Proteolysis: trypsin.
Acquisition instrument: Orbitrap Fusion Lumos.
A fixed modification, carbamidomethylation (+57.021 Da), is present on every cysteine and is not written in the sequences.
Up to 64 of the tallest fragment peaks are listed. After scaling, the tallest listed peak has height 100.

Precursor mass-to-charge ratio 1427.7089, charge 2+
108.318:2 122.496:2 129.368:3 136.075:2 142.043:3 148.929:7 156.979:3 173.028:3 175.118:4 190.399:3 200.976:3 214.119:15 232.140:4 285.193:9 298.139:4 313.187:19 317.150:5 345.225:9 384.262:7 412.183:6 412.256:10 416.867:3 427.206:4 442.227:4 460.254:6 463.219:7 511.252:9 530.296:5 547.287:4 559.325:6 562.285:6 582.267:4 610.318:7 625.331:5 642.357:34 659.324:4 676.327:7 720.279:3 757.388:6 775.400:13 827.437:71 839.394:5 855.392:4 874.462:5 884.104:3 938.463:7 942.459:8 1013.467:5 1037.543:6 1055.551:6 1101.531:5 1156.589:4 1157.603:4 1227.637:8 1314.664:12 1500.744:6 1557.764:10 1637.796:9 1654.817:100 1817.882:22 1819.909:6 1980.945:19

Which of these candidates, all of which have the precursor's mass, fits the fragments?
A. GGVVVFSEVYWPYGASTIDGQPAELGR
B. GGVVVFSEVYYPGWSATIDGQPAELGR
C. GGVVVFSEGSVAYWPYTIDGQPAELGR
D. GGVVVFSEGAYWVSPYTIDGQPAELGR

(B)
Per candidate, the matched b and y ions number 18 for A, 21 for B, 13 for C and 13 for D.

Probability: 99%
Marked peaks: Imm-Y = 136.075, y1 = 175.118, b3 = 214.119, y2 = 232.140, a4 = 285.193, int. PAE = 298.139, b4 = 313.187, y3 = 345.225, a5 = 384.262, b5 = 412.256, int. VFSE = 463.219, b6 = 559.325, y6-NH3 = 625.331, y6 = 642.357, b8-H2O = 757.388, b8 = 775.400, y8 = 827.437, b9 = 874.462, y9 = 942.459, y10 = 1055.551, y11 = 1156.589, y12 = 1227.637, y13 = 1314.664, y14 = 1500.744, y15 = 1557.764, y16-NH3 = 1637.796, y16 = 1654.817, y17 = 1817.882, y18 = 1980.945